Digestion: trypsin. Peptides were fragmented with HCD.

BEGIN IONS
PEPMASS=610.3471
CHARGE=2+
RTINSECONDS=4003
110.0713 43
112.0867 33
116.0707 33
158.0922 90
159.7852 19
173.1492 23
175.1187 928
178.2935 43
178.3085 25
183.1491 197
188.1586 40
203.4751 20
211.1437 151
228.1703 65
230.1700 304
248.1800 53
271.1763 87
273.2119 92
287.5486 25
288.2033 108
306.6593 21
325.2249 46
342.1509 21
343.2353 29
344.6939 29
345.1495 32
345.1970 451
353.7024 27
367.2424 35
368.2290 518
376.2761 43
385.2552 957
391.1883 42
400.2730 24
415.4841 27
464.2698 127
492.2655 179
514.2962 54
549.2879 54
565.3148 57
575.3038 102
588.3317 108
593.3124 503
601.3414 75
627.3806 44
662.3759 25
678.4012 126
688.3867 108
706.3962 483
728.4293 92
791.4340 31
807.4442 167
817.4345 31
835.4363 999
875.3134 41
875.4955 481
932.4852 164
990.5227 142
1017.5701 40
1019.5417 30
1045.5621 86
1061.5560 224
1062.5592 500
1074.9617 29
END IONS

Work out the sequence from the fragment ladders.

The precursor m/z of 610.3471 at charge 2+ translates to a neutral mass of 1218.680 Da.

y series, C-terminal end first, starting from the mass of water plus a proton (19.018):
y1 175.1187: +156.1009 = R
y2 288.2033: +113.0846 = L/I
y3 385.2552: +97.0519 = P
y4 514.2962: +129.0410 = E
y5 627.3806: +113.0844 = L/I
y6 728.4293: +101.0487 = T
y7 875.4955: +147.0662 = F
Delta (MH+ - last y): 344.19 = D with the terminal +229.16

b ions: N-terminus first, starting mass one proton (1.007):
b1 345.1970: +344.1897 = D with the terminal +229.16
b2 492.2655: +147.0685 = F
b3 593.3124: +101.0469 = T
b4 706.3962: +113.0838 = L/I
b5 835.4363: +129.0401 = E
b6 932.4852: +97.0489 = P
Remaining mass between the last b ion and MH+ - H2O: 269.19 = a gap, perhaps L/I + R

The match is [+229.1629]-DFTLEPLR (calculated mass 1218.681 Da). The ladders do not distinguish L from I.

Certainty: 0.99
Assigned peaks: R-NH3 immonium (112.0867) | y1-NH3 (158.0922) | y1 (175.1187) | int(PL-CO) (183.1491) | int(PL) (211.1437) | cleaved tag (230.1700) | y2-NH3 (271.1763) | y2 (288.2033) | b1 (345.1970) | y3-H2O (367.2424) | y3-NH3 (368.2290) | y3 (385.2552) | a2 (464.2698) | b2 (492.2655) | y4 (514.2962) | a3 (565.3148) | b3-H2O (575.3038) | b3 (593.3124) | p-H2O++ (601.3414) | y5 (627.3806) | a4 (678.4012) | b4-H2O (688.3867) | b4 (706.3962) | y6 (728.4293) | a5 (807.4442) | b5-H2O (817.4345) | b5 (835.4363) | y7 (875.4955) | b6 (932.4852)